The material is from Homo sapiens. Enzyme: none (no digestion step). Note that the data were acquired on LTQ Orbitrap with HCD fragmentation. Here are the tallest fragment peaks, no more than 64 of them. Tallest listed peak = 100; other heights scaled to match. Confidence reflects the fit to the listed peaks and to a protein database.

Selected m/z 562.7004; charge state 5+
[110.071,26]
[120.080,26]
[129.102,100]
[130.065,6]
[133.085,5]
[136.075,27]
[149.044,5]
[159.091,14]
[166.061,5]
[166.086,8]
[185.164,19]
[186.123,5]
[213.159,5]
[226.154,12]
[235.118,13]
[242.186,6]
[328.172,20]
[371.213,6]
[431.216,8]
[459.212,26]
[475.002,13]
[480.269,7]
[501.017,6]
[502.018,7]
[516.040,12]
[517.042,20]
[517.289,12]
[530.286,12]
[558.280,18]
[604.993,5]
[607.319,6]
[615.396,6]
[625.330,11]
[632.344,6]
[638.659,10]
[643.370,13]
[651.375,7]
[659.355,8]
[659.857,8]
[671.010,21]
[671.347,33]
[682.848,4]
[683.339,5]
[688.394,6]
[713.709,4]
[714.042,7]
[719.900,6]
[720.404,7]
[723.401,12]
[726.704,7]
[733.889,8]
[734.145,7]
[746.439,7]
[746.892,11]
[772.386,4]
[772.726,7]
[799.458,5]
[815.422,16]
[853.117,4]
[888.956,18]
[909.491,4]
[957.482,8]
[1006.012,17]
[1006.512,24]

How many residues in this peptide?
22 residues in total.

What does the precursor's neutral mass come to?
First m/z − 1.00728, then × 5: 2808.466 Da.

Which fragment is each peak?
mz,ion
166.086,y1
625.330,y9^2+
682.848,y10^2+
746.892,y11^2+
815.422,y12^2+
888.956,y13^2+
957.482,y14^2+
638.659,y14^3+
1006.012,y15^2+
671.010,y15^3+
713.709,y16^3+
328.172,b3
459.212,b4
558.280,b5
799.458,b7
517.289,b9^2+
659.355,b11^2+
723.401,b12^2+
431.216,a4
530.286,a5
110.071,immonium H
120.080,immonium F
159.091,immonium W
659.857,b11^2+ M+1
671.347,y15^3+ M+1
714.042,y16^3+ M+1
1006.512,y15^2+ M+1

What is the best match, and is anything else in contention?
RNGMVLKPHFHKDWQRRVATWF (prob. 99%)

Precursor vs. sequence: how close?
The error is -0.1 ppm relative to the theoretical m/z of 562.7005.

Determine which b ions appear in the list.
b3, b4, b5, b7, b9, b11 and b12.